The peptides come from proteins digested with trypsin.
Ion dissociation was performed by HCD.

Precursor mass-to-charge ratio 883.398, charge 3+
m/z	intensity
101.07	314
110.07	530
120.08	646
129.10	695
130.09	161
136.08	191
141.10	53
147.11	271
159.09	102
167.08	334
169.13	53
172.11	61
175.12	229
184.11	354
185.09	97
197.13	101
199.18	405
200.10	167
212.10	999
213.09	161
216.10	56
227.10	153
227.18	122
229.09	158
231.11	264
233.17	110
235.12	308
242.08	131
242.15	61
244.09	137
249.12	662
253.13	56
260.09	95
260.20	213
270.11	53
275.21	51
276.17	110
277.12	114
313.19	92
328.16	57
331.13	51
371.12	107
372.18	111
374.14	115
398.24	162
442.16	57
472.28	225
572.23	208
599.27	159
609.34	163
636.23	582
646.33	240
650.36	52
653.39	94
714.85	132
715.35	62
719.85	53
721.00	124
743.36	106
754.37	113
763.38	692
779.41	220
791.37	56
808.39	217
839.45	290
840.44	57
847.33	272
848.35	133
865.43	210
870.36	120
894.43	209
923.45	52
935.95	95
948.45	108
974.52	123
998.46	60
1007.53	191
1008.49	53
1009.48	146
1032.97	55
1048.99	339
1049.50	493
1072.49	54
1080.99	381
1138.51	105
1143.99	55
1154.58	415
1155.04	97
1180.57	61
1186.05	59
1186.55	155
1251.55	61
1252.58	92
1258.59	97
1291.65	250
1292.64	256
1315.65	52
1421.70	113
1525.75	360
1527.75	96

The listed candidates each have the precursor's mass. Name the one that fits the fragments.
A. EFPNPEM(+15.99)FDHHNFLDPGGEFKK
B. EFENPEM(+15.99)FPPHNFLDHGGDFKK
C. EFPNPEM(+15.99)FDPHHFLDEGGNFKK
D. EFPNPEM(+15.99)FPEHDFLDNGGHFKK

C, peptide EFPNPEM(+15.99)FDPHHFLDEGGNFKK. For the b and y ions, the match counts are 9 for A, 5 for B, 16 for C and 7 for D.

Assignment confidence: very high, 99%
Fragment matches:
| m/z | ion |
|---|---|
| 147.11 | y1 |
| 275.21 | y2 |
| 650.36 | y6 |
| 779.41 | y7 |
| 894.43 | y8 |
| 1007.53 | y9 |
| 1154.58 | y10 |
| 1291.65 | y11 |
| 646.33 | y11 2+ |
| 714.85 | y12 2+ |
| 1525.75 | y13 |
| 763.38 | y13 2+ |
| 1080.99 | y18 2+ |
| 1186.55 | y20 2+ |
| 791.37 | y20 3+ |
| 277.12 | b2 |
| 1251.55 | b21 2+ |
| 129.10 | y1-H2O |
| 130.09 | y1-NH3 |
| 754.37 | y13-H2O 2+ |
| 1048.99 | y18-CH4SO 2+ |
| 1072.49 | y18-NH3 2+ |
| 249.12 | a2 |
| 229.09 | int GGN |
| 244.09 | int EGG |
| 372.18 | int PHH |
| 374.14 | int PEM(+15.99) |
| 636.23 | int PEM(+15.99)FD |
| 110.07 | immonium H |
| 120.08 | immonium F |
| 1049.50 | y18-CH4SO 2+ M+1 |